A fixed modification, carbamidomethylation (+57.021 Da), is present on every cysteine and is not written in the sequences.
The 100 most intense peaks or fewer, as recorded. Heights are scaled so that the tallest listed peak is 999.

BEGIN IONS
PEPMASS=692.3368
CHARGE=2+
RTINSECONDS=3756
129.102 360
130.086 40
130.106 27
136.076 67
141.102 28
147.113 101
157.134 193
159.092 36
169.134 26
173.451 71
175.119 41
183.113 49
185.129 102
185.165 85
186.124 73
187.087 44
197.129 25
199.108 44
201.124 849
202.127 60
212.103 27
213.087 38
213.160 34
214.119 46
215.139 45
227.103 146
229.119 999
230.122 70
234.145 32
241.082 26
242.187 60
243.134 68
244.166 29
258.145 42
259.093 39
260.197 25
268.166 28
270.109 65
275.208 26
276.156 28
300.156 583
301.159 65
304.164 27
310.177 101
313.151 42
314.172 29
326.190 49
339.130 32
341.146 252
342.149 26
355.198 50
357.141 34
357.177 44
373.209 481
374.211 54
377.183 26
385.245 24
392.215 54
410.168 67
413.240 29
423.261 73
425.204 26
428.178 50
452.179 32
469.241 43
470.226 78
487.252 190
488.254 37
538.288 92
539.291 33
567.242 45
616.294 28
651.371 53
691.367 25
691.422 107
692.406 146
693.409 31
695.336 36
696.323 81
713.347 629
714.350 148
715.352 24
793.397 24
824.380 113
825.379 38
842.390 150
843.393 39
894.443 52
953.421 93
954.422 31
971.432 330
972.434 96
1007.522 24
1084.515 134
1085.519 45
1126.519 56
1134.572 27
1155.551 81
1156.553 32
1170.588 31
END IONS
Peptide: DLAIEEPENPEK
Match confidence: firm
Modifications: none | Formula: C59H94N14O24 | Monoisotopic mass: 1382.6565 Da | Error: +1.8 ppm | Explained intensity: 77% | Source protein: Serine-type D-Ala-D-Ala carboxypeptidase (dac, D5RE18) | Neutral mass: 1382.659 Da
Peak assignments: 129.102 = y1-H2O; 130.086 = y1-NH3; 130.106 = y1-H2O isotope; 147.113 = y1; 157.134 = LA-CO internal; 185.129 = LA internal; 199.108 = EP-CO internal; 201.124 = a2; 202.127 = a2 isotope; 212.103 = NP internal; 215.139 = IE-CO internal; 227.103 = EP internal; 229.119 = b2; 230.122 = b2 isotope; 241.082 = EE-H2O internal; 243.134 = IE internal; 258.145 = y2-H2O; 259.093 = EE internal; 276.156 = y2; 300.156 = b3; 301.159 = b3 isotope; 314.172 = AIE internal; 341.146 = PEN internal; 342.149 = PEN internal isotope; 355.198 = y3-H2O; 357.177 = y6 2+; 373.209 = y3; 374.211 = y3 isotope; 385.245 = a4; 413.240 = b4; 469.241 = y4-H2O; 470.226 = y4-NH3; 487.252 = y4; 488.254 = y4 isotope; 567.242 = PENPE internal; 616.294 = y5; 695.336 = y6-H2O; 696.323 = y6-NH3; 713.347 = y6; 714.350 = y6 isotope; 715.352 = y6 2nd isotope; 824.380 = y7-H2O; 825.379 = y7-H2O isotope; 842.390 = y7; 843.393 = y7 isotope; 953.421 = y8-H2O; 954.422 = y8-H2O isotope; 971.432 = y8; 972.434 = y8 isotope; 1084.515 = y9; 1085.519 = y9 isotope; 1155.551 = y10; 1156.553 = y10 isotope

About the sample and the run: Material from Fusobacterium nucleatum subsp. nucleatum ATCC 23726 was analysed. Proteins were proteolysed with trypsin. The instrument in this experiment was Orbitrap Fusion; ions were fragmented by HCD.